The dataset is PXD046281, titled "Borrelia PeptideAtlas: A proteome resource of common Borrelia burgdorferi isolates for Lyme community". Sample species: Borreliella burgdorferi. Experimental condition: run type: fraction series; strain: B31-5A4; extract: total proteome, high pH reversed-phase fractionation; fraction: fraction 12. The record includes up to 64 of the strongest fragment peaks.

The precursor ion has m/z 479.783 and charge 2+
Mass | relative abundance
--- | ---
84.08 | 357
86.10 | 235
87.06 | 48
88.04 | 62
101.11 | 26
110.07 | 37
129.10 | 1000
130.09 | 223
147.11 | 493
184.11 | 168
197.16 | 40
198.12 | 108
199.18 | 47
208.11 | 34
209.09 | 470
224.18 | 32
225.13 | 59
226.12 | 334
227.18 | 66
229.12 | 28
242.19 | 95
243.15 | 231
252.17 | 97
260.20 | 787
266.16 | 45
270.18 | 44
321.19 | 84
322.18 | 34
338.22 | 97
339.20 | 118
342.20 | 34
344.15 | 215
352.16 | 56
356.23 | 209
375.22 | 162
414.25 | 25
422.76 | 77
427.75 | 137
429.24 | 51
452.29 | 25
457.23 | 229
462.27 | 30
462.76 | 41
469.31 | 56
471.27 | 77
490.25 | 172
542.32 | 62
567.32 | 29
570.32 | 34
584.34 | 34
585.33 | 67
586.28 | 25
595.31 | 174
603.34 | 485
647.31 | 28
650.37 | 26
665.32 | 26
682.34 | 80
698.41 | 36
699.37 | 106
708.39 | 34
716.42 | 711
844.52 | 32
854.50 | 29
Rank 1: NKIIN(+0.98)N(+0.98)IK (confident)
Formula: C42H75N11O14
Calculated monoisotopic mass: 957.5495 Da
Bond coverage: 7 of 7
Measured neutral mass: 957.551 Da
Interpreted peaks: 129.10 -> y1-H2O, 260.20 -> y2, 716.42 -> y6, 147.11 -> y1, 603.34 -> y5, 84.08 -> imm. K-NH3, 226.12 -> b2-NH3, 86.10 -> imm. L/I, 243.15 -> b2, 457.23 -> int. IIN(+0.98)N(+0.98), 130.09 -> y1-NH3, 344.15 -> int. IN(+0.98)N(+0.98), 356.23 -> b3, 490.25 -> y4, 375.22 -> y3, 339.20 -> b3-NH3, 699.37 -> b6, 338.22 -> b3-H2O, 242.19 -> y2-H2O, 682.34 -> b6-NH3, 422.76 -> y7^2+, 471.27 -> prec-NH3^2+, 227.18 -> int. II, 225.13 -> b2-H2O, 469.31 -> b4, 87.06 -> a1, 199.18 -> int. II-CO, 342.20 -> int. IIN(+0.98), 584.34 -> b5, 844.52 -> y7, 567.32 -> b5-NH3, 229.12 -> int. IN(+0.98), 101.11 -> imm. K, 452.29 -> b4-NH3, 414.25 -> y7-NH3^2+